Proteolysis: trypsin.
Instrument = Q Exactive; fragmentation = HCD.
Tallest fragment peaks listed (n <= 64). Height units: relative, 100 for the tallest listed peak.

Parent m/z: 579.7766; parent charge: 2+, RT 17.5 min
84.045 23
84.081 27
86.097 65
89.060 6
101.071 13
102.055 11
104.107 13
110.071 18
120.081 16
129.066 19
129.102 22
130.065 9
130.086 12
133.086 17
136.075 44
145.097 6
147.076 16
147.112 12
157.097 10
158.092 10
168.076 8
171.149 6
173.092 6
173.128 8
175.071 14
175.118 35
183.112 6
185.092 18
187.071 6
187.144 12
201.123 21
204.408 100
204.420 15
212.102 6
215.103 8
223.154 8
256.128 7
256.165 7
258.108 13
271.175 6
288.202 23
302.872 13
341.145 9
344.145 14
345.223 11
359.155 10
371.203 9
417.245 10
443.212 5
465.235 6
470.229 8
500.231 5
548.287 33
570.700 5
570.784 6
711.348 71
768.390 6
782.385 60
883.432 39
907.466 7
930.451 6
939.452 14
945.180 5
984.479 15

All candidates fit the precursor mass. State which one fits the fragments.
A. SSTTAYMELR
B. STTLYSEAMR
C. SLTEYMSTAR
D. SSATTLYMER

A; SSTTAYMELR.

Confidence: very strong, 99%
Ions assigned: 711.35 [y5] | 86.10 [imm. L/I] | 782.39 [y6] | 136.08 [imm. Y] | 883.43 [y7] | 175.12 [y1] | 548.29 [y4] | 288.20 [y2] | 84.05 [imm. E-H2O] | 147.08 [a2] | 984.48 [y8] | 175.07 [b2] | 258.11 [b3-H2O] | 102.06 [imm. E] | 359.16 [b4-H2O] | 158.09 [y1-NH3] | 417.25 [y3] | 173.09 [internal-TA] | 271.18 [y2-NH3] | 145.10 [internal-TA-CO]